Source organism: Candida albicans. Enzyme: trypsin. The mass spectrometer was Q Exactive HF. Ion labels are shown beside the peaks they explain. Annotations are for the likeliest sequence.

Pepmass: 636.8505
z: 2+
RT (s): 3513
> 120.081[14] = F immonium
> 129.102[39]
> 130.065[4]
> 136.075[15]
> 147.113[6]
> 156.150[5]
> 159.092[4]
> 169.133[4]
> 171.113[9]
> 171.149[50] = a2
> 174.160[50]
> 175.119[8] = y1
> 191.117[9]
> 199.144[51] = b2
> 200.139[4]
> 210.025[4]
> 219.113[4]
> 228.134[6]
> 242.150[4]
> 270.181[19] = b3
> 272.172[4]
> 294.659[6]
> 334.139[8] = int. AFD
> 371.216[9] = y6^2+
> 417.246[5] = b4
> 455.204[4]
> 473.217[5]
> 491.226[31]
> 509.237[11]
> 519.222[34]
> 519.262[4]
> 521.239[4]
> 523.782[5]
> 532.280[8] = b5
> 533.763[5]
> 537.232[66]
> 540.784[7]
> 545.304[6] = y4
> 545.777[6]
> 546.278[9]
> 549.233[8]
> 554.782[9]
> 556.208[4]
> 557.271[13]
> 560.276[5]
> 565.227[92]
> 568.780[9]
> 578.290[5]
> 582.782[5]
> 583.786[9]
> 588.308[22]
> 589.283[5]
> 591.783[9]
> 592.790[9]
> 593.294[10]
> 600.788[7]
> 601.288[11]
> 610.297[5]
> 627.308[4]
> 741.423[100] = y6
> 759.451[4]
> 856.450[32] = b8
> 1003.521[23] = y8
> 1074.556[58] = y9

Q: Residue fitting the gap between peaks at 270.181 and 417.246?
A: Observed 147.065, residue mass 147.068, matched to phenylalanine (F).

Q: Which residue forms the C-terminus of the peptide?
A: Arginine (R).

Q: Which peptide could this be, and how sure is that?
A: VVAFDPVQIER
Posterior probability: 99%

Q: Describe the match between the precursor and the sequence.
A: Since the calculated m/z is 636.8510, the error works out to -0.7 ppm.

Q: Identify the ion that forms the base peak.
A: mz=741.423; ion=y6; description=the last 6 residues (PVQIER), charge 1+

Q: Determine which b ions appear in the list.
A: b2, b3, b4, b5 and b8.